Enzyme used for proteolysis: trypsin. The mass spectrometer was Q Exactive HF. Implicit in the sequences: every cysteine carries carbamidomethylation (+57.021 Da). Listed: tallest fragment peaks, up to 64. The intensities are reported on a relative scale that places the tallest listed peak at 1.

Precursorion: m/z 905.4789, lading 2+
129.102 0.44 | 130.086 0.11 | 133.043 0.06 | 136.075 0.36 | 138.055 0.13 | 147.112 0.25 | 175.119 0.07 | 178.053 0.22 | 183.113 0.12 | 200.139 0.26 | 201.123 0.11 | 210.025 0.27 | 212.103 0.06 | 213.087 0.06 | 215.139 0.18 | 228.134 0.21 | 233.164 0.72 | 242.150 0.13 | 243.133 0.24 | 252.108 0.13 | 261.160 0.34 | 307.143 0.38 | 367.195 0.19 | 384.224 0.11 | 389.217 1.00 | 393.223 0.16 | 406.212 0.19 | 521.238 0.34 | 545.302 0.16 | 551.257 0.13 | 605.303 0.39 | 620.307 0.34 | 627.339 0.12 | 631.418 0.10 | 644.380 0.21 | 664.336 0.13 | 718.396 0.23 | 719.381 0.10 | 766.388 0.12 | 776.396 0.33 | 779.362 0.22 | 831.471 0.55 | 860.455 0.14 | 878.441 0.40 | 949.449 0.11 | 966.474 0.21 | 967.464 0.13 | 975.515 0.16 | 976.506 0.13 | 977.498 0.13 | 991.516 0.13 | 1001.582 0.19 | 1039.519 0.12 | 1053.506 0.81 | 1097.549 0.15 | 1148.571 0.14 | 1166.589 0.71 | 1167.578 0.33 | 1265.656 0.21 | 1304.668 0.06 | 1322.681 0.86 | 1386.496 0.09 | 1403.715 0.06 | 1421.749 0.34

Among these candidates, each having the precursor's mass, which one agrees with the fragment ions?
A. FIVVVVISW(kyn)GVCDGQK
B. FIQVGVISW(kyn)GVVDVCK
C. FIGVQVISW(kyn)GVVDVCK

Answer: B, FIQVGVISW(kyn)GVVDVCK. b and y ion matches: 2 for A, 17 for B and 14 for C.

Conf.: high
Peaks accounted for:
147.112	y1+
307.143	y2+
406.212	y3+
521.238	y4+
620.307	y5+
719.381	y6+
776.396	y7+
966.474	y8+
1053.506	y9+
1166.589	y10+
1265.656	y11+
1322.681	y12+
1421.749	y13+
261.160	b2+
389.217	b3+
545.302	b5+
644.380	b6+
129.102	y1-H2O+
130.086	y1-NH3+
949.449	y8-NH3+
1148.571	y10-H2O+
1304.668	y12-H2O+
1403.715	y13-H2O+
233.164	a2+
183.113	IS-H2O internal
200.139	QV-CO internal
201.123	IS internal
228.134	QV internal
242.150	IQ internal
384.224	QVGV internal
133.043	C(cam) immonium